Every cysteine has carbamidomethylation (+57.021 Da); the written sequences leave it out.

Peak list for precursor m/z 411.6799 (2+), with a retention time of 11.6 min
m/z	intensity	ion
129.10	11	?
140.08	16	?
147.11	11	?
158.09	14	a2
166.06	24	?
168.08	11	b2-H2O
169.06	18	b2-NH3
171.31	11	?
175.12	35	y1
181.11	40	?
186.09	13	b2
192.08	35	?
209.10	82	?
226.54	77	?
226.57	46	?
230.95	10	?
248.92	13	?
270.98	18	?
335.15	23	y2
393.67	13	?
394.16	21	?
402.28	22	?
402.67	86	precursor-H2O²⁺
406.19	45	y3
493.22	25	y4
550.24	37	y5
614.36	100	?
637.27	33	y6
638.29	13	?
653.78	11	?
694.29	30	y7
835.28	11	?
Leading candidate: QGSGSACR - 0.99
Modified residues: only the fixed ones
Formula: C29H51N13O13S
Monoisotopic mass: 821.3450 Da
Explained intensity: 39%
Bond coverage: 7 of 7
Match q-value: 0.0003
Observed mass: 821.345 Da

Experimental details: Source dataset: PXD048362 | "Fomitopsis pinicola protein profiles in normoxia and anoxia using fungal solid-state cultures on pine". Organism(s): Fomitopsis pinicola. The sample was digested using trypsin. Acquisition was done on Orbitrap Exploris 480.